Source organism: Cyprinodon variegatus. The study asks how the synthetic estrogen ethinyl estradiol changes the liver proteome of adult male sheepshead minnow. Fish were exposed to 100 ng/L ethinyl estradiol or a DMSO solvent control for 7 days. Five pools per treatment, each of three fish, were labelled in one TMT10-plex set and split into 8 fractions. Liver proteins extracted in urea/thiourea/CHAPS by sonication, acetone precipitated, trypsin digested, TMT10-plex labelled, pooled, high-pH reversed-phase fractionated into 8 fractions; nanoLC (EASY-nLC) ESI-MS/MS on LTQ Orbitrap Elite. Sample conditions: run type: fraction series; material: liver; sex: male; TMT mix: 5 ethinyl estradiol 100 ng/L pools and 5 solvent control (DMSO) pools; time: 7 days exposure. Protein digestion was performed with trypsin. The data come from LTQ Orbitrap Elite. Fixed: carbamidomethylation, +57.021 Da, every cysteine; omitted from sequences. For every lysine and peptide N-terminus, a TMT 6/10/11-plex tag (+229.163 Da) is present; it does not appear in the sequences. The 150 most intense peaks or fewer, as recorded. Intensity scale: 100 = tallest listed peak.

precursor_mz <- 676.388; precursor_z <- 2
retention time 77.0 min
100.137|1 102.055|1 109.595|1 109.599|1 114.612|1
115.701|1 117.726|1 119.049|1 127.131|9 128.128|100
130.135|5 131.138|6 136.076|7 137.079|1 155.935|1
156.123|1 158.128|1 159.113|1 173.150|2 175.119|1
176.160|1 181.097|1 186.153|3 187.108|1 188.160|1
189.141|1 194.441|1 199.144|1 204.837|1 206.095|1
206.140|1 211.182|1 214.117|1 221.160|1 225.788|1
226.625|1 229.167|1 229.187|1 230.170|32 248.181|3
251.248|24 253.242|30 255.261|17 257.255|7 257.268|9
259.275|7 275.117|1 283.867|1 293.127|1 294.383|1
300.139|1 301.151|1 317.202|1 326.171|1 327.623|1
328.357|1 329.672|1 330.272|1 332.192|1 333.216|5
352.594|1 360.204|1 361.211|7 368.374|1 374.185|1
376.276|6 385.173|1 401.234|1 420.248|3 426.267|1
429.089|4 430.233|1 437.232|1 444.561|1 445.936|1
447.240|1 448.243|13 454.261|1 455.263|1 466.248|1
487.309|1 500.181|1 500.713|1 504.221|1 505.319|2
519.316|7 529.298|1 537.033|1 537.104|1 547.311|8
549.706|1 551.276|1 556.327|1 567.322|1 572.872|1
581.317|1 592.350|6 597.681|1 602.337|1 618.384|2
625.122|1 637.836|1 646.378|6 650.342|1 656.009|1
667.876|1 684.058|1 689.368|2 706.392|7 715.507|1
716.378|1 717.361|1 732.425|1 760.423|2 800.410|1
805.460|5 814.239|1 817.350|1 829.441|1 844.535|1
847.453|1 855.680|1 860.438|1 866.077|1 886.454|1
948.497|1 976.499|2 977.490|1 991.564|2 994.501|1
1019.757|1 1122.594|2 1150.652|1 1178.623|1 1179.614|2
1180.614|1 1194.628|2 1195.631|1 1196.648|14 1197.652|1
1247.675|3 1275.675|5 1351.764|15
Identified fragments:
y1 +K: 376.276
y2 +E: 505.319
y3 +S: 592.350
y4 +N: 706.392
y5 +V: 805.460
y7 +SV: 991.564
b1 +M: 361.211
b2 +S: 448.243
b3 +V: 547.311
b4 +V: 646.378
b5 +N: 760.423
b6 +S: 847.453
b7 +E: 976.499
y2-H2O: 487.309
y4-NH3: 689.368
b2-H2O: 430.233
b3-H2O: 529.298
b6-H2O: 829.441
a1: 333.216
a2: 420.248
a3: 519.316
a4: 618.384
a5: 732.425
a7: 948.497
precursor-NH3^2+: 667.876
precursor: 1351.764
internal VNS: 301.151
imm. E: 102.055
whole tag: 230.170
reporter ion: 127.131
reporter ion: 128.128
reporter ion: 130.135
reporter ion: 131.138
Top hit: MSVVNSEK, secure, 99%
Mods: only the fixed ones; Molecular formula: C52[13C]8H104N12[15N]2O18S; Theoretical neutral mass: 1350.7583 Da; Intensity explained: 58%; Bond coverage: 7 of 7; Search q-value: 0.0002; Protein: Apolipoprotein Ba (A0A3Q2DN84); Species: Cyprinodon variegatus; Measured neutral mass: 1350.761 Da; Order taken from the database: none